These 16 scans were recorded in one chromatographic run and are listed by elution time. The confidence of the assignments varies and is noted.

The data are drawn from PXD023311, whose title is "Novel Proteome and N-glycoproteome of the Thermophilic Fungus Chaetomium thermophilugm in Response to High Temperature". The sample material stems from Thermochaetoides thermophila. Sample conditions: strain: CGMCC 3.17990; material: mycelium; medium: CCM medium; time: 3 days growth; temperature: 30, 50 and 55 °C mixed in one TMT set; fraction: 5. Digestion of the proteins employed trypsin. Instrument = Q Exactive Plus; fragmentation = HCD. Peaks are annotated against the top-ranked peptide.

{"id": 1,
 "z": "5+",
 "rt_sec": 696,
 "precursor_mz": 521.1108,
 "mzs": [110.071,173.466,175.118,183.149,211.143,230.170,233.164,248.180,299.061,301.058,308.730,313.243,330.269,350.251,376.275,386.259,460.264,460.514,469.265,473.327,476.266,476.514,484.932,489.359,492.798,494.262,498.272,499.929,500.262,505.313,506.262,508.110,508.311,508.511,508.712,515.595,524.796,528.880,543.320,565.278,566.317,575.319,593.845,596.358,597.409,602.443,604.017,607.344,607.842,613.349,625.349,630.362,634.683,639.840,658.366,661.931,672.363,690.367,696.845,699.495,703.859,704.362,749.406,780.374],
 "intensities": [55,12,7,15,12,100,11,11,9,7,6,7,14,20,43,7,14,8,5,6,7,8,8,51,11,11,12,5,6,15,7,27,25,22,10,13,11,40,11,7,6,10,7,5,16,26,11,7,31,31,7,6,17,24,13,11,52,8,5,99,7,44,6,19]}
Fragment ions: 376.275 y1+ +K(tmt), 489.359 y2+ +L, 602.443 y3+ +L, 699.495 y4+ +P, 350.251 y4++, 528.880 y5++ +K(tmt), 597.409 y6++ +H, 661.931 y7++ +E, 524.796 b5++, 575.319 b6++ +T, 639.840 b7++ +E, 704.362 b8++ +E, 515.595 b9+++ +H, 634.683 b10+++ +K(tmt), 566.317 b6-H2O++, 508.110 prec-CH4SO^5, 183.149 int PL-CO, 211.143 int PL, 110.071 H immonium, 230.170 intact tag, 508.311 prec-CH4SO^5 M+1, 508.511 prec-CH4SO^5 M+2, 508.712 prec-CH4SO^5 M+3
Assignment: (tmt)-M(ox)K(tmt)EGQTEEHK(tmt)PLLK(tmt) selected as M+1
Estimated confidence: 0.99
Next best: none close

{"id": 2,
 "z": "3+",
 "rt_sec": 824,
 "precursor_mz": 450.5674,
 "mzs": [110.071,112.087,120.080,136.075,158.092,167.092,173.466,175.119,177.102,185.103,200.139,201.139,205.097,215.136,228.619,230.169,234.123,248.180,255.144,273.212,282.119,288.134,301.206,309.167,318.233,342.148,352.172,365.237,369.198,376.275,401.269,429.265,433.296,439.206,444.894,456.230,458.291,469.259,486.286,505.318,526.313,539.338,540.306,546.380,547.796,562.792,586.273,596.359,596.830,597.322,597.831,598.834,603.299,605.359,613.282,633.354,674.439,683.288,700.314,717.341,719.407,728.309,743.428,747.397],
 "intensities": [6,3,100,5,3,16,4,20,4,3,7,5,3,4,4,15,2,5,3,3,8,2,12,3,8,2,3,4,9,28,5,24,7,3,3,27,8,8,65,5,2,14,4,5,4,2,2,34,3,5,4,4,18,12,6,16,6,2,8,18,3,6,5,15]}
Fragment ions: 175.119 y1+ +R, 369.198 y2+ +H(cam), 185.103 y2++, 456.230 y3+ +S, 228.619 y3++, 603.299 y4+ +F, 717.341 y5+ +N, 301.206 b1+ +(tmt)-A, 429.265 b2+ +Q, 486.286 b3+ +G, 633.354 b4+ +F, 747.397 b5+ +N, 158.092 y1-NH3+, 352.172 y2-NH3+, 439.206 y3-NH3+, 586.273 y4-NH3+, 700.314 y5-NH3+, 469.259 b3-NH3+, 273.212 a1+, 401.269 a2+, 458.291 a3+, 605.359 a4+, 719.407 a5+, 444.894 prec-NH3+++, 177.102 int GF-CO, 205.097 int GF, 282.119 int SH(cam), 110.071 H immonium, 112.087 R-NH3 immonium, 120.080 F immonium, 230.169 intact tag
Assignment: (tmt)-AQGFNFSH(cam)R
Estimated confidence: 0.90
Next best: none close

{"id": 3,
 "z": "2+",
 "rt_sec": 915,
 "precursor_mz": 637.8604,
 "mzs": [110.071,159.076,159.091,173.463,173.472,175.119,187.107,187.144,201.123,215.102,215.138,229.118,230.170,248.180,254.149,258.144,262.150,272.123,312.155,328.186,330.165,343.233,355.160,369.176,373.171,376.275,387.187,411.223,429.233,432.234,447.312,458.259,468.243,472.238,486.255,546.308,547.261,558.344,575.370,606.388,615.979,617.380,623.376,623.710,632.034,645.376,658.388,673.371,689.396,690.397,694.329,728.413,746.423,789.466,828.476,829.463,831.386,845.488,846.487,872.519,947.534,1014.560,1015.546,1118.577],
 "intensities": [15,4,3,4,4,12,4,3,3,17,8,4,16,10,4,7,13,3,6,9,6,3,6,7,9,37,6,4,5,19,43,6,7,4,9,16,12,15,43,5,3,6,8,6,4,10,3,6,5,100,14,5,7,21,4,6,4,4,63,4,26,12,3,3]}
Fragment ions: 376.275 y1+ +K(tmt), 447.312 y2+ +A, 575.370 y3+ +Q, 690.397 y4+ +D, 789.466 y5+ +V, 846.487 y6+ +G, 947.534 y7+ +T, 215.102 b2+ +VD, 328.186 b3+ +L, 429.233 b4+ +T, 486.255 b5+ +G, 558.344 y3-NH3+, 673.371 y4-NH3+, 828.476 y6-H2O+, 829.463 y6-NH3+, 411.223 b4-H2O+, 468.243 b5-H2O+, 187.107 a2+, 458.259 a5+, 159.076 int TG, 187.144 int LT-CO, 201.123 int DL-CO, 215.138 int LT, 229.118 int DL, 258.144 int TGV, 272.123 int GVD, 312.155 int DLT-H2O, 330.165 int DLT, 373.171 int TGVD, 387.187 int DLTG, 230.170 intact tag
Assignment: VDLTGVDQAK(tmt)
Estimated confidence: 0.99
Next best: none close

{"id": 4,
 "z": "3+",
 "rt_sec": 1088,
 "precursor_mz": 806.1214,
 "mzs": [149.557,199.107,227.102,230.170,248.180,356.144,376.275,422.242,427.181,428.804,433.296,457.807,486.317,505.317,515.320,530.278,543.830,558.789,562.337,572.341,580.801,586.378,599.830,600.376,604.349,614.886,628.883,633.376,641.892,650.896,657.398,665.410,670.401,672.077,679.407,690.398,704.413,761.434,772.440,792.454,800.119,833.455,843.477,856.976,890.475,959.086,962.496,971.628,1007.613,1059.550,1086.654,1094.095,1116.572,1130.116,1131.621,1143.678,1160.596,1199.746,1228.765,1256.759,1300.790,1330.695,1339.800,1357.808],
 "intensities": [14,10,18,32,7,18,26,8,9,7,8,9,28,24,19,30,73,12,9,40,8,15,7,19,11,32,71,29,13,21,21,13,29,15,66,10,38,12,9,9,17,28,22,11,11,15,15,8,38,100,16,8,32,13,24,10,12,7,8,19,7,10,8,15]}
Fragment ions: 376.275 y1+ +K(tmt), 505.317 y2+ +E, 633.376 y3+ +Q, 704.413 y4+ +A, 833.455 y5+ +E, 962.496 y6+ +E, 1059.550 y7+ +P, 530.278 y7++, 1160.596 y8+ +T, 580.801 y8++, 1330.695 y10+ +GL, 971.628 b4+, 486.317 b4++, 1086.654 b5+ +D, 543.830 b5++, 1143.678 b6+ +G, 572.341 b6++, 1256.759 b7+ +L, 628.883 b7++, 1357.808 b8+ +T, 679.407 b8++, 792.454 b10++ +PE, 856.976 b11++ +E, 1339.800 b8-H2O+, 670.401 b8-H2O++, 1228.765 a7+, 800.119 prec-H2O+++, 199.107 int TP, 227.102 int PE, 356.144 int PEE, 427.181 int PEEA, 230.170 intact tag
Assignment: (tmt)-K(tmt)LVD(cam)DGLTPEEAQEK(tmt)
Estimated confidence: 0.50
Next best: none close

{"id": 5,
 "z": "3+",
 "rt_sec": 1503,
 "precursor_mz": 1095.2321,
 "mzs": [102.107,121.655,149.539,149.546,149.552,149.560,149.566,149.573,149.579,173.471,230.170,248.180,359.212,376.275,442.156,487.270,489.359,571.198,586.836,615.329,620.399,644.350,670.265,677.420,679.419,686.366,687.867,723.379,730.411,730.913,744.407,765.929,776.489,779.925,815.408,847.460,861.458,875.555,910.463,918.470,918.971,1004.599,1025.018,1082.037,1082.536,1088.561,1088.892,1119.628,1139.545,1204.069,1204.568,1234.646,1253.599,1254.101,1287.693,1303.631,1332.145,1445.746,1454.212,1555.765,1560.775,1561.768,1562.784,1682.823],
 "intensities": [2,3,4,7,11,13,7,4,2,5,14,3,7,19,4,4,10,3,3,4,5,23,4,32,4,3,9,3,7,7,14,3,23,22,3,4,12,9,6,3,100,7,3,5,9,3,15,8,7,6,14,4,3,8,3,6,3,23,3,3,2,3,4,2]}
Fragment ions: 376.275 y1+ +K(tmt), 489.359 y2+ +I, 620.399 y3+ +M, 677.420 y4+ +G, 776.489 y5+ +V, 875.555 y6+ +V, 1004.599 y7+ +E, 1119.628 y8+ +D, 1234.646 y9+ +D, 1445.746 y11+ +PN, 723.379 y11++, 1560.775 y12+ +D, 359.212 b1+ +(tmt)-E, 487.270 b2+ +Q, 615.329 b3+ +Q, 686.366 b4+ +A, 815.408 b5+ +E, 586.836 b6++ +K(tmt), 1287.693 b7+ +D, 644.350 b7++, 687.867 b8++ +S, 744.407 b9++ +L, 779.925 b10++ +A, 861.458 b11++ +Y, 918.971 b12++ +D, 1082.037 b15++ +PND, 1139.545 b16++ +D, 1204.069 b17++ +E, 1253.599 b18++ +V, 910.463 b12-NH3++, 1088.561 prec-H2O+++, 1088.892 prec-NH3+++, 442.156 int DPND, 571.198 int PNDDE, 670.265 int PNDDEV, 230.170 intact tag, 1082.536 b15++ M+1, 1204.568 b17++ M+1, 1254.101 b18++ M+1, 1561.768 y12+ M+1, 1562.784 y12+ M+2
Assignment: (tmt)-EQQAEK(tmt)DSLAYDPNDDEVVGMIK(tmt) selected as M+2
Estimated confidence: 0.99
Next best: none close

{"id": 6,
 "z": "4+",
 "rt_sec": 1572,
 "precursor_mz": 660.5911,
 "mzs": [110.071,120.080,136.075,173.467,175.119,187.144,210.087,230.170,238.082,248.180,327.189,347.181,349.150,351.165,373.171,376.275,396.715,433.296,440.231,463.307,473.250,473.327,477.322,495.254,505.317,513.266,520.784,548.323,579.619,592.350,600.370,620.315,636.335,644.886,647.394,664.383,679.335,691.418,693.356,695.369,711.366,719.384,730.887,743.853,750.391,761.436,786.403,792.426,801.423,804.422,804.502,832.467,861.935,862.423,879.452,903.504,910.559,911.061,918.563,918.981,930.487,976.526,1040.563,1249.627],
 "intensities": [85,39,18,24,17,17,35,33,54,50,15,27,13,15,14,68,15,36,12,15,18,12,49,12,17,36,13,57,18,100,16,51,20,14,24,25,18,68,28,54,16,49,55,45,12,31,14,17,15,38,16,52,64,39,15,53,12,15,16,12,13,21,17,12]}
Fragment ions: 376.275 y1+ +K(tmt), 463.307 y2+ +S, 664.383 y4+ +SN, 600.370 b3+ +(tmt)-IWA, 930.487 b6+ +TND, 230.170 intact tag
Assignment: (tmt)-IWATNDESEADSVVEVSNSK(tmt) selected as M+1
Estimated confidence: 0.65
Next best: none close

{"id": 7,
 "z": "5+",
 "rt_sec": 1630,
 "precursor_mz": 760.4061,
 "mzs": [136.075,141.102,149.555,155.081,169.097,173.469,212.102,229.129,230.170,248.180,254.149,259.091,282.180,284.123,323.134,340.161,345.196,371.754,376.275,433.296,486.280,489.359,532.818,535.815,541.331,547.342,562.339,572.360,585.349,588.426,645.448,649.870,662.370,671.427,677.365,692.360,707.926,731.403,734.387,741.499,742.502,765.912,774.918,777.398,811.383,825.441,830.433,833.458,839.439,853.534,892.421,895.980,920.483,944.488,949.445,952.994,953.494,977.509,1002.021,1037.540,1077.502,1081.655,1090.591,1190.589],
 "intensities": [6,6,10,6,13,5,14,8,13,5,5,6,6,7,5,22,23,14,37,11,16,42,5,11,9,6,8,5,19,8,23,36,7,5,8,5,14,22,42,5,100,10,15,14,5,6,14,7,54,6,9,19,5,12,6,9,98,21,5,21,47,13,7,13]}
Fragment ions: 376.275 y1+ +K(tmt), 489.359 y2+ +L, 588.426 y3+ +V, 645.448 y4+ +G, 742.502 y5+ +P, 371.754 y5++, 1081.655 y8+ +PNQ, 541.331 y8++, 345.196 b1+ +(tmt)-N(deam), 486.280 b5++, 535.815 b6++ +V, 585.349 b7++ +V, 649.870 b8++ +E, 731.403 b9++ +Y, 774.918 b10++ +S, 839.439 b11++ +E, 895.980 b12++ +I, 953.494 b13++ +D, 1002.021 b14++ +P, 1037.540 b15++ +A, 853.534 y6-NH3+, 532.818 y8-NH3++, 765.912 b10-H2O++, 830.433 b11-H2O++, 944.488 b13-H2O++, 141.102 int PA-CO, 155.081 int PG, 169.097 int PA, 212.102 int PN, 254.149 int PGV, 259.091 int EE, 282.180 int PAI, 284.123 int DPA, 340.161 int PNQ, 136.075 Y immonium, 230.170 intact tag
Assignment: (tmt)-N(deam)GK(tmt)PDVVEYSEIDPAIAAEEEPNQPGVLK(tmt) selected as M+1
Estimated confidence: 0.90
Next best: none close

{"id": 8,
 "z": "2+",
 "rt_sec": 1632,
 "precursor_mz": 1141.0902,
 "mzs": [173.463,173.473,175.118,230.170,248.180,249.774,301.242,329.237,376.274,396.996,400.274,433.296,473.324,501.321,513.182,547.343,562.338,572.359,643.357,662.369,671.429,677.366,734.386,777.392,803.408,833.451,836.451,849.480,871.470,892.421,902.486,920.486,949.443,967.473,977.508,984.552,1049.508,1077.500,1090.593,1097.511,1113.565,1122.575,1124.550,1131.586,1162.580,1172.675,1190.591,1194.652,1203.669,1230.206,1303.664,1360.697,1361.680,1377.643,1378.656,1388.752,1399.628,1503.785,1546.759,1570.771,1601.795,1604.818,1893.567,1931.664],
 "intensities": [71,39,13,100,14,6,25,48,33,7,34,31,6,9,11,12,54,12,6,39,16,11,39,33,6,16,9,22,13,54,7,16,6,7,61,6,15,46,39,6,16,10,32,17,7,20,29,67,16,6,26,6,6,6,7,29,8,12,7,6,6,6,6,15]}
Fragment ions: 376.274 y1+ +K(tmt), 433.296 y2+ +G, 562.338 y3+ +E, 677.366 y4+ +D, 734.386 y5+ +G, 833.451 y6+ +V, 920.486 y7+ +S, 977.508 y8+ +G, 1090.593 y9+ +L, 1203.669 y10+ +I, 1388.752 y12+ +GQ, 1503.785 y13+ +D, 329.237 b1+ +(tmt)-V, 400.274 b2+ +A, 547.343 b3+ +F, 662.369 b4+ +D, 777.392 b5+ +D, 892.421 b6+ +D, 949.443 b7+ +G, 1077.500 b8+ +Q, 1190.591 b9+ +I, 1303.664 b10+ +L, 1360.697 b11+ +G, 1601.795 y14-NH3+, 967.473 y17-H2O++, 301.242 a1+, 1049.508 a8+, 1131.586 prec-H2O++, 230.170 intact tag
Assignment: (tmt)-VAFDDDGQILGSVGDEGK(tmt) selected as M+1
Estimated confidence: 0.99
Next best: none close

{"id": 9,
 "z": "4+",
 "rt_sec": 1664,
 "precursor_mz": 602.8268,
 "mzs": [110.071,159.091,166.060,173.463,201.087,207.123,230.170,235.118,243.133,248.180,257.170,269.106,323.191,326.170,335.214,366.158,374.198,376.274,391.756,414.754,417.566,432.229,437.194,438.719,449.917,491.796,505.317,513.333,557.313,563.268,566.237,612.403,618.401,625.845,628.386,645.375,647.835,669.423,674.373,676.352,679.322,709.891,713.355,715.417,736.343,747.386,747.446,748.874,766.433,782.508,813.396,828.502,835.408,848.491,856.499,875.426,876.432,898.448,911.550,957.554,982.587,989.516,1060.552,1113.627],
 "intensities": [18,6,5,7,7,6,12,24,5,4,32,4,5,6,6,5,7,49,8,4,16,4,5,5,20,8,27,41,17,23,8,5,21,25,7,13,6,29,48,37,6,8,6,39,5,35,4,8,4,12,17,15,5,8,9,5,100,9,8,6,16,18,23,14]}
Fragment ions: 376.274 y1+ +K(tmt), 513.333 y2+ +H, 257.170 y2++, 612.403 y3+ +V, 669.423 y4+ +G, 335.214 y4++, 782.508 y5+ +I, 391.756 y5++, 911.550 y6+ +E, 982.587 y7+ +A, 491.796 y7++, 1113.627 y8+ +M, 557.313 y8++, 625.845 y9++ +H, 417.566 y9+++, 674.373 y10++ +P, 449.917 y10+++, 709.891 y11++ +A, 766.433 y12++ +I, 432.229 b2+ +(tmt)-DS, 563.268 b3+ +M, 676.352 b4+ +L, 747.386 b5+ +A, 876.432 b6+ +E, 989.516 b7+ +I, 1060.552 b8+ +A, 647.835 b10++ +PH, 713.355 b11++ +M, 748.874 b12++ +A, 813.396 b13++ +E, 898.448 b15++ +IG, 201.087 int AE, 207.123 int PH-CO, 235.118 int PH, 243.133 int EI, 269.106 int HM, 366.158 int PHM, 437.194 int APHM, 566.237 int PHMAE, 679.322 int PHMAEI, 110.071 H immonium, 230.170 intact tag
Assignment: (tmt)-DSMLAEIAPHMAEIGVHK(tmt) selected as M+1
Estimated confidence: 0.99
Next best: none close

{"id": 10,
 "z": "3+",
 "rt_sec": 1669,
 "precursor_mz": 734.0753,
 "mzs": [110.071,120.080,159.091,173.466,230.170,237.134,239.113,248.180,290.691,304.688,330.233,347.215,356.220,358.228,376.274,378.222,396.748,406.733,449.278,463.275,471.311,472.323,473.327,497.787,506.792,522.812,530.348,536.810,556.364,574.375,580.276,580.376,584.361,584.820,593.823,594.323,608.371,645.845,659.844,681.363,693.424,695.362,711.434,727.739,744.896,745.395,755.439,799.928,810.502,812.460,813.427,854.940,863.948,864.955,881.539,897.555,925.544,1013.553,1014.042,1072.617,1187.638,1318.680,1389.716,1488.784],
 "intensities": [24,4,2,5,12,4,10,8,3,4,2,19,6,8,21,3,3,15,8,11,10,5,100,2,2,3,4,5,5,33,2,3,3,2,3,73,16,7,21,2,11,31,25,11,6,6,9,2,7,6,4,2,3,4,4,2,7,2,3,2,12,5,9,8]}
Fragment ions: 376.274 y1+ +K(tmt), 473.327 y2+ +P, 574.375 y3+ +T, 711.434 y4+ +H, 356.220 y4++, 810.502 y5+ +V, 881.539 y6+ +A, 506.792 y7++ +M, 864.955 y13++, 358.228 b1+ +(tmt)-Q, 471.311 b2+ +L, 608.371 b3+ +H, 304.688 b3++, 755.439 b4+ +F, 378.222 b4++, 812.460 b5+ +G, 406.733 b5++, 925.544 b6+ +L, 463.275 b6++, 1072.617 b7+ +F, 536.810 b7++, 1187.638 b8+ +D, 594.323 b8++, 1318.680 b9+ +M, 659.844 b9++, 1389.716 b10+ +A, 695.362 b10++, 1488.784 b11+ +V, 744.896 b11++, 813.427 b12++ +H, 863.948 b13++ +T, 556.364 y3-H2O+, 693.424 y4-H2O+, 347.215 y4-H2O++, 396.748 y5-H2O++, 497.787 y7-H2O++, 854.940 b13-H2O++, 330.233 a1+, 580.376 a3+, 897.555 a6+, 727.739 prec-H2O+++, 237.134 int VH, 239.113 int HT, 110.071 H immonium, 120.080 F immonium, 230.170 intact tag, 745.395 b11++ M+1
Assignment: (tmt)-QLHFGLFDMAVHTPK(tmt) selected as M+1
Estimated confidence: 0.99
Next best: none close

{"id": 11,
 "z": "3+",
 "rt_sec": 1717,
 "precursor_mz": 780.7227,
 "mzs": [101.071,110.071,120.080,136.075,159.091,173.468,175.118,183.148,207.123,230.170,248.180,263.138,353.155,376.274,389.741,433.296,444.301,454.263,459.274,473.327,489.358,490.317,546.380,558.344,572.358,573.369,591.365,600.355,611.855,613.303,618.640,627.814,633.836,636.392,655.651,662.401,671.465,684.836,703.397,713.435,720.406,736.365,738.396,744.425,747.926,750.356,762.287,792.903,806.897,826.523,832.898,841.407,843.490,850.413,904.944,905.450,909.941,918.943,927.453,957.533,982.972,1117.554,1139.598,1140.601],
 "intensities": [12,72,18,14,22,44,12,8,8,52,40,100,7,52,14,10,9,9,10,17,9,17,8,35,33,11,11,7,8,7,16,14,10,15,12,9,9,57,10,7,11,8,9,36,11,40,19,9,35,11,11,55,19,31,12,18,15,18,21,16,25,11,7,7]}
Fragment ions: 263.138 y2+ +PF, 459.274 b3+ +(tmt)-AGT, 558.344 b4+ +V, 744.425 b5+ +W, 843.490 b6+ +V, 957.533 b7+ +N, 1117.554 b8+ +C(cam), 627.814 b9++ +H, 684.836 b10++ +N, 750.356 b11++ +M, 806.897 b12++ +L, 850.413 b13++ +S, 918.943 b14++ +H, 982.972 b15++ +Q, 841.407 b13-H2O++, 909.941 b14-H2O++, 353.155 int SHQ, 101.071 Q immonium, 110.071 H immonium, 120.080 F immonium, 159.091 W immonium, 230.170 intact tag
Assignment: (tmt)-AGTVWVNC(cam)HNMLSHQLPF
Estimated confidence: 0.99
Next best: none close

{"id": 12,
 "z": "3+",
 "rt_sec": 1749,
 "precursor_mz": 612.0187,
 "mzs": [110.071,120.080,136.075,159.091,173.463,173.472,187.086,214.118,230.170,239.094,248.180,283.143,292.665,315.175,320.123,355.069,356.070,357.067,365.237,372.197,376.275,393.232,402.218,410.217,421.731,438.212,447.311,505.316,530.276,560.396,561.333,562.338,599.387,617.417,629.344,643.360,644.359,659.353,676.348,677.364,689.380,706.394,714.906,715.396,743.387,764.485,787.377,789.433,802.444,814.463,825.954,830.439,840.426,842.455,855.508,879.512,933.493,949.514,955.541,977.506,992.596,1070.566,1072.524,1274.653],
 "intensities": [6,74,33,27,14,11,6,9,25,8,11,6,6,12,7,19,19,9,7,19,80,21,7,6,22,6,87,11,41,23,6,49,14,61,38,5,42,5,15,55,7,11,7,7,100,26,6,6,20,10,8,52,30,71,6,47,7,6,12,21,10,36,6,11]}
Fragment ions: 376.275 y1+ +K(tmt), 447.311 y2+ +A, 560.396 y3+ +L, 617.417 y4+ +G, 764.485 y5+ +F, 879.512 y6+ +D, 992.596 y7+ +I, 402.218 b2+ +(tmt)-GN(deam), 530.276 b3+ +Q, 629.344 b4+ +V, 743.387 b5+ +N, 842.455 b6+ +V, 955.541 b7+ +I, 1070.566 b8+ +D, 1274.653 b10+ +FG, 715.396 a5+, 814.463 a6+, 214.118 int VN, 320.123 int DFG, 120.080 F immonium, 230.170 intact tag
Assignment: (tmt)-GN(deam)QVNVIDFGLAK(tmt)
Estimated confidence: 0.95
Next best: none close

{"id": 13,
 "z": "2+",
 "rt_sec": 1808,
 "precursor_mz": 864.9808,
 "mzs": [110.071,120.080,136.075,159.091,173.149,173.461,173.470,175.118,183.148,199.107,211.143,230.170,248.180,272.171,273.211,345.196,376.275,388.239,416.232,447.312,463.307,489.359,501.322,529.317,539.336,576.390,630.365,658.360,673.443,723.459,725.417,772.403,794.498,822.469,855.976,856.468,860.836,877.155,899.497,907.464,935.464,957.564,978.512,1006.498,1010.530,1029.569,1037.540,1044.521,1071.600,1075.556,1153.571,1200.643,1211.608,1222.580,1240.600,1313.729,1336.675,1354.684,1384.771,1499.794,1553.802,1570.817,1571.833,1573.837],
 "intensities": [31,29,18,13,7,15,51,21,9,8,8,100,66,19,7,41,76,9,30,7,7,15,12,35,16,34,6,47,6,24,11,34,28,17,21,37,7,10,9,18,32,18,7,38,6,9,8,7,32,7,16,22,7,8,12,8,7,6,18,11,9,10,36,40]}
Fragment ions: 376.275 y1+ +K(tmt), 489.359 y2+ +L, 576.390 y3+ +S, 723.459 y4+ +F, 794.498 y5+ +A, 957.564 y6+ +Y, 1071.600 y7+ +N, 1200.643 y8+ +E, 1313.729 y9+ +L, 1384.771 y10+ +A, 345.196 b1+ +(tmt)-N(deam), 416.232 b2+ +A, 529.317 b3+ +L, 658.360 b4+ +E, 772.403 b5+ +N, 935.464 b6+ +Y, 1006.498 b7+ +A, 1153.571 b8+ +F, 1240.600 b9+ +S, 1222.580 b9-H2O+, 388.239 a2+, 501.322 a3+, 630.365 a4+, 907.464 a6+, 978.512 a7+, 855.976 prec-H2O++, 856.468 prec-NH3++, 120.080 F immonium, 136.075 Y immonium, 230.170 intact tag
Assignment: (tmt)-N(deam)ALENYAFSLK(tmt)
Estimated confidence: 0.99
Next best: none close

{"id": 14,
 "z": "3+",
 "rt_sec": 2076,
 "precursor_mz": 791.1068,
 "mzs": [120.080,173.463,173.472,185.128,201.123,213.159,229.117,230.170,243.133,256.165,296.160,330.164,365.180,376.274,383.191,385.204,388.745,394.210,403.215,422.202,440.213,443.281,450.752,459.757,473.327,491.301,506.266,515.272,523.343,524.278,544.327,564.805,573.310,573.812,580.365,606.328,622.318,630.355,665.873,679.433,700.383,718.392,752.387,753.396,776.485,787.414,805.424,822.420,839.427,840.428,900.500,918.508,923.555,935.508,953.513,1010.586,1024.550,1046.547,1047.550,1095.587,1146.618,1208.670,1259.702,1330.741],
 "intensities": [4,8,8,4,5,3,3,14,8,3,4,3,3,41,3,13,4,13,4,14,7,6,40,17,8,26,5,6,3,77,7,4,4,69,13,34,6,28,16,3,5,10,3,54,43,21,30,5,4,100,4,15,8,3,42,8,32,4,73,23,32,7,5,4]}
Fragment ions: no ion series assigned
Assignment: unidentified

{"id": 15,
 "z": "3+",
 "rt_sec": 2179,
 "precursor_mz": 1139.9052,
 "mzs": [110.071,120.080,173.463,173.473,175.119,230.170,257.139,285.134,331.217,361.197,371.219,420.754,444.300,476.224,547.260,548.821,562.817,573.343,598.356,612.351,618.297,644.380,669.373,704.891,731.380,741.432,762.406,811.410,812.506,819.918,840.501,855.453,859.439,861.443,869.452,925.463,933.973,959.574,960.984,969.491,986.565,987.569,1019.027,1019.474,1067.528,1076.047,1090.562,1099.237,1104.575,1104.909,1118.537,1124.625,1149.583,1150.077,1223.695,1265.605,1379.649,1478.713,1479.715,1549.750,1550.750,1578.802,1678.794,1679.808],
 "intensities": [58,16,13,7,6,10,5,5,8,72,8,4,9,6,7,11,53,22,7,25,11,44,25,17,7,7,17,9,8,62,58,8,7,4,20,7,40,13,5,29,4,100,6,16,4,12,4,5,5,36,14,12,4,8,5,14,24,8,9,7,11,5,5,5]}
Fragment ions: 175.119 y1+ +R, 361.197 y2+ +W, 476.224 y3+ +D, 547.260 y4+ +A, 618.297 y5+ +A, 731.380 y6+ +L, 859.439 y7+ +Q, 1019.474 y8+ +C(cam), 1118.537 y9+ +V, 1265.605 y10+ +F, 1379.649 y11+ +N, 1478.713 y12+ +V, 1549.750 y13+ +A, 1678.794 y14+ +E, 331.217 b1+ +(tmt)-T, 444.300 b2+ +I, 573.343 b3+ +E, 644.380 b4+ +A, 741.432 b5+ +P, 840.501 b6+ +V, 987.569 b7+ +F, 1124.625 b8+ +H, 562.817 b8++, 1223.695 b9+ +V, 612.351 b9++, 669.373 b10++ +N, 704.891 b11++ +A, 762.406 b12++ +D, 819.918 b13++ +D, 869.452 b14++ +V, 933.973 b15++ +E, 969.491 b16++ +A, 1019.027 b17++ +V, 1076.047 b18++ +N, 1149.583 b19++ +F, 811.410 b13-NH3++, 925.463 b15-NH3++, 960.984 b16-NH3++, 1067.528 b18-NH3++, 812.506 a6+, 959.574 a7+, 257.139 int FH-CO, 285.134 int FH, 110.071 H immonium, 120.080 F immonium, 230.170 intact tag, 1150.077 b19++ M+1, 1479.715 y12+ M+1, 1550.750 y13+ M+1, 1679.808 y14+ M+1
Assignment: (tmt)-TIEAPVFHVNADDVEAVNFVC(cam)QLAADWR selected as M+2
Estimated confidence: 0.99
Next best: none close

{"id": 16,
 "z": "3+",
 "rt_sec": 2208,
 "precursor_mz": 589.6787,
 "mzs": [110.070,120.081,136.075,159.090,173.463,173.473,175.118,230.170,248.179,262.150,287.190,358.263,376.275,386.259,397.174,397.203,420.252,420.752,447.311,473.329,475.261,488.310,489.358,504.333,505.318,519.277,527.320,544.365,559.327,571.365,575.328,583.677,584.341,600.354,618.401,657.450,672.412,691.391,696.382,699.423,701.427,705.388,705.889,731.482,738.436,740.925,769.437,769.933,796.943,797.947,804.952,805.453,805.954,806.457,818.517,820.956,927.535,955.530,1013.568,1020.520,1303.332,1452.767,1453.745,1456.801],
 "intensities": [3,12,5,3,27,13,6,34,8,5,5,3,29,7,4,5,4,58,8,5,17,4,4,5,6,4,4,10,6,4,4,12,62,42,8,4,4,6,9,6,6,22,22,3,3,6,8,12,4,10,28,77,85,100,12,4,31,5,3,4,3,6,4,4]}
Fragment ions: 376.275 y1+ +K(tmt), 505.318 y2+ +E, 618.401 y3+ +L, 731.482 y4+ +L, 818.517 y5+ +S, 955.530 y6+ +D(na), 584.341 y8++ +VI, 691.391 y10++ +VD, 740.925 y11++ +V, 287.190 b1+ +(tmt)-G, 386.259 b2+ +V, 600.354 b4+ +VD, 699.423 b5+ +V, 358.263 a2+, 583.677 prec-H2O+++, 230.170 intact tag
Assignment: (tmt)-GVVDVIDSLLEK(tmt) + a sodium ion in place of a proton (+21.982 Da) (site open)
Estimated confidence: 0.90
Next best: none close